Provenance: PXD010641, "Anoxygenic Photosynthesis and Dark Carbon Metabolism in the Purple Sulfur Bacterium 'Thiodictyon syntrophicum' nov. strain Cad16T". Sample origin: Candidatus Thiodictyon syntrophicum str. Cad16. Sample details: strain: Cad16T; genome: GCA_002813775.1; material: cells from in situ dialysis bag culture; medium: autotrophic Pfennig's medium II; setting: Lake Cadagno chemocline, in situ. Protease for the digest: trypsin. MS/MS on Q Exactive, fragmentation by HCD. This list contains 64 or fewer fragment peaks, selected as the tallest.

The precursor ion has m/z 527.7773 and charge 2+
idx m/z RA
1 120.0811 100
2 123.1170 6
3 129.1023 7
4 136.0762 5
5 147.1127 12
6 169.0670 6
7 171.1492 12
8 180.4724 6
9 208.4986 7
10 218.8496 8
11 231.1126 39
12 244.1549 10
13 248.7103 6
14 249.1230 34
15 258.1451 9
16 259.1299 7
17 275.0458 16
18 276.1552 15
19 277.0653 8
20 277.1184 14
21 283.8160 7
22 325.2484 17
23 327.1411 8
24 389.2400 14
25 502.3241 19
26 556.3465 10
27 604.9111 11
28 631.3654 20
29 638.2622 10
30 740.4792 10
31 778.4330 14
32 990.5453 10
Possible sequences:
#1 EFFEILEK, almost certain, 99%
Modified residues: none | Calculated monoisotopic mass: 1053.5383 Da | Mass error: +1.7 ppm | Protein's organism: Candidatus Thiodictyon | Neutral mass: 1053.540 Da
Fragment assignments:
m/z 120.0811: immonium F
m/z 129.1023: y1-H2O
m/z 147.1127: y1
m/z 249.1230: a2
m/z 258.1451: y2-H2O
m/z 259.1299: y2-NH3
m/z 276.1552: y2
m/z 277.1184: b2
m/z 389.2400: y3
m/z 502.3241: y4
m/z 631.3654: y5
m/z 778.4330: y6